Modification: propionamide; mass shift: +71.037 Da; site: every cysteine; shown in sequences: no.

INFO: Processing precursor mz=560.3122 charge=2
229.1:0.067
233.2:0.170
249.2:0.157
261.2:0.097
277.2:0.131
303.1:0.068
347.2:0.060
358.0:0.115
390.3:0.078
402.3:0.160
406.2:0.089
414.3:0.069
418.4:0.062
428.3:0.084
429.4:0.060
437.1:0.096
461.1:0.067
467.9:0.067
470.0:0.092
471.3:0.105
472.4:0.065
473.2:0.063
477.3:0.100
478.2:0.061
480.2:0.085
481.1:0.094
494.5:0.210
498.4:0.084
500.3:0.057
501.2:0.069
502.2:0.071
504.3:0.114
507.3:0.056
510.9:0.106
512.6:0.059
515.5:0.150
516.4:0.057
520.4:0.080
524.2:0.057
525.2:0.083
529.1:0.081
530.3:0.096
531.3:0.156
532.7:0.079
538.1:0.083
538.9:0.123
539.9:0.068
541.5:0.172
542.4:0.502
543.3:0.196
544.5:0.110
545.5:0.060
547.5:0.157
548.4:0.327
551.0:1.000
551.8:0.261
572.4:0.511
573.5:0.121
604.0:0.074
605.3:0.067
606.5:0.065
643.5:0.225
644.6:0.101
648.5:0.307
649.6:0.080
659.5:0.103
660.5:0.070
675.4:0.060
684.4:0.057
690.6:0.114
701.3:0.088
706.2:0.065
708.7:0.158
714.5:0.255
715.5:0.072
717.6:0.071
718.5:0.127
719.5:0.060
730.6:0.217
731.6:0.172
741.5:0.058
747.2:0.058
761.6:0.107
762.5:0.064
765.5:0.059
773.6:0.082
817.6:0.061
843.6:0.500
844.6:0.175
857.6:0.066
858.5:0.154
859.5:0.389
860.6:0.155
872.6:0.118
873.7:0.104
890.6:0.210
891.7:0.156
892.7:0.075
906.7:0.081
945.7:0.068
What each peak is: a2 = 249.2, b2 = 277.2, y2 = 303.1, y7++ = 358.0, y3 = 402.3, b3 = 406.2, b4 = 477.3, y4 = 515.5, y4 M+1 = 516.4, b5-H2O = 530.3, b5 = 548.4, p-H2O++ = 551.0, y5 = 572.4, y5 M+1 = 573.5, b6 = 605.3, y6 = 643.5, y6 M+1 = 644.6, y7 = 714.5, y7 M+1 = 715.5, b7 = 718.5, b7 M+1 = 719.5, b8 = 817.6, y8 = 843.6, y8 M+1 = 844.6, b9 = 945.7
Leading candidate: YLEAAGIVQR
ID confidence: high, 99%
PTMs: none
Chemical formula: C50H82N14O15
Calculated monoisotopic mass: 1118.6084 Da
Precursor error: +1.3 ppm
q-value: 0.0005
Measured neutral mass: 1118.610 Da

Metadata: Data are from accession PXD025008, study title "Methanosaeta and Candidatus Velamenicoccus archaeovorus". The sample: run type: fraction series; organism: Methanosaeta and Candidatus Velamenicoccus archaeovorus (enrichment culture); material: cells; medium: methanogenic medium with limonene as carbon source; fraction: gel slice 01. Protease for the digest: trypsin. Tandem mass spectra were obtained on LTQ Orbitrap Velos by means of CID fragmentation. The fragment scans are low resolution (about ±0.5 m/z).